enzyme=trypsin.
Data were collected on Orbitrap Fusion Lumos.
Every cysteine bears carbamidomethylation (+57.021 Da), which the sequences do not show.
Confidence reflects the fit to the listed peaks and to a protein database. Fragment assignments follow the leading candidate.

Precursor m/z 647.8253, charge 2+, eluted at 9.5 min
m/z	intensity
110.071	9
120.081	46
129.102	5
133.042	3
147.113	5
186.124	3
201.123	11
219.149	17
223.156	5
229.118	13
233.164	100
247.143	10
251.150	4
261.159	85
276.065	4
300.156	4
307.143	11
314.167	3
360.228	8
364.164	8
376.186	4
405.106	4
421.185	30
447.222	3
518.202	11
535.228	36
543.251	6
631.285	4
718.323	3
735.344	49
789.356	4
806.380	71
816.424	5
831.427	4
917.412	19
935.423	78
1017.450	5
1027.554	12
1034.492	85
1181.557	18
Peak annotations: 233.164 is a2, 1034.492 is y10, 261.159 is b2, 935.423 is y9, 806.380 is y8, 735.344 is y7, 120.081 is Imm-F, 535.228 is y5, 421.185 is y4, 917.412 is y9-H2O, 1181.557 is y11, 219.149 is FV-CO internal, 229.118 is VE internal, 307.143 is y2, 201.123 is SL internal, 518.202 is y5-NH3, 247.143 is FV internal, 364.164 is y3, 360.228 is b3, 147.113 is y1, 129.102 is y1-H2O, 300.156 is VEA internal, 376.186 is FVE internal, 789.356 is y8-NH3, 631.285 is y6-NH3, 133.042 is Imm-C(cam), 718.323 is y7-NH3, 447.222 is FVEA internal
Best candidate: IFVEASLNGGCK
Probability: 99%
Calculated mass: 1293.6387 Da; Matched intensity: 92%; Residues whose order the peaks leave open: S6-L7